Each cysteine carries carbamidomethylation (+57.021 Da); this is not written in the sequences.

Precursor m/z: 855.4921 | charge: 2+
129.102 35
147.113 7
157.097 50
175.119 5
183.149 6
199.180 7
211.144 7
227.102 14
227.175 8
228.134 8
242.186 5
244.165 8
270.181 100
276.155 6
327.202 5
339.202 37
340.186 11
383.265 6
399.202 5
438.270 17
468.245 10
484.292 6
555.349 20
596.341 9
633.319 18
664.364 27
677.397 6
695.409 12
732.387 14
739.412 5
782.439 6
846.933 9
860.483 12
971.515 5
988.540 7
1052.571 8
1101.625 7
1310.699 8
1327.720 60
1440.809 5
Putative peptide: (+43.01)-IIIPEIQKVSGNVEK
Match confidence: near certain
Next best: none found
PTMs: carbamylation on the N-terminus
Precursor error: -1.6 ppm
Intensity explained: 77%
Protein match: Exportin-2 (CSE1L, P55060)
Position in protein: 825-839
Taxon: Homo sapiens
Observed mass: 1708.970 Da
Residues whose order the peaks leave open: P4-E5, S10-V13
Marked peaks: 270.181 (b2); 1327.720 (y12); 157.097 (b1); 129.102 (a1); 664.364 (y12++); 633.319 (y6); 227.102 (int. PE); 732.387 (y7); 695.409 (int. PEIQKV); 860.483 (y8); 340.186 (int. IPE); 468.245 (int. PEIQ); 596.341 (int. PEIQK); 1310.699 (y12-NH3); 227.175 (int. II); 1101.625 (y10); 988.540 (y9); 199.180 (int. II-CO); 147.113 (y1); 211.144 (int. IP); 383.265 (b3); 183.149 (int. IP-CO); 276.155 (y2); 782.439 (b14++); 971.515 (y9-NH3); 242.186 (a2); 1440.809 (y13)

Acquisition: Organism of origin: Homo sapiens. Sample conditions: clinical group: histologically normal; time: fetal; material: ovary; extract: basic reversed-phase peptide fractionation; method: basic reversed-phase fractionation, LTQ Orbitrap Elite; fraction: 16. Proteolysis: trypsin. The fragmentation method was HCD.